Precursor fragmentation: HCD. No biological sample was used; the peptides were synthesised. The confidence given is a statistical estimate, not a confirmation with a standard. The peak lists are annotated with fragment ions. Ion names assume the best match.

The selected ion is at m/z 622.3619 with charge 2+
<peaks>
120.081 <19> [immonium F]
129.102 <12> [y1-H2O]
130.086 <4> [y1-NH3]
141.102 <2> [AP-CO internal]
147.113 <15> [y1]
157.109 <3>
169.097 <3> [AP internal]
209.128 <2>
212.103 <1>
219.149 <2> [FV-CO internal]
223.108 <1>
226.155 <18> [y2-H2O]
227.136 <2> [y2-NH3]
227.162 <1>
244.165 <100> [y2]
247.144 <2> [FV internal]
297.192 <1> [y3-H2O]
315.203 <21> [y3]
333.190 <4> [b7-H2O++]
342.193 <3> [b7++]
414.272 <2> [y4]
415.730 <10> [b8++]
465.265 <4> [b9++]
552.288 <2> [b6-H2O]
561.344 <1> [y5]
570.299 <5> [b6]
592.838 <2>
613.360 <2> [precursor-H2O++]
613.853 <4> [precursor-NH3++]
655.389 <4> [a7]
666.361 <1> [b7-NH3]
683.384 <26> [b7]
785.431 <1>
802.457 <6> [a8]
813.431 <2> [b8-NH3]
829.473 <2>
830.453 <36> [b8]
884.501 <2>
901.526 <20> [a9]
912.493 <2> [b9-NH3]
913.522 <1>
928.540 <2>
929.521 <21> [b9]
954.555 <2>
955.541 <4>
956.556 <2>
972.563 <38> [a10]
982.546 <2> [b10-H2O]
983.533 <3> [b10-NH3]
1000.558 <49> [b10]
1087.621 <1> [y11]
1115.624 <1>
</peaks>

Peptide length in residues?
12 residues.

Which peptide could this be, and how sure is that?
RPSAASIFVAPK - high

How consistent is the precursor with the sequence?
The computed m/z is 622.3615; the error is therefore +0.6 ppm.

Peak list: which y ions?
y1, y2, y3, y4, y5 and y11.

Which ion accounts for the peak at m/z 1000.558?
The ion at m/z 1000.558 is b10, corresponding to the first 10 residues (RPSAASIFVA), charge 1+.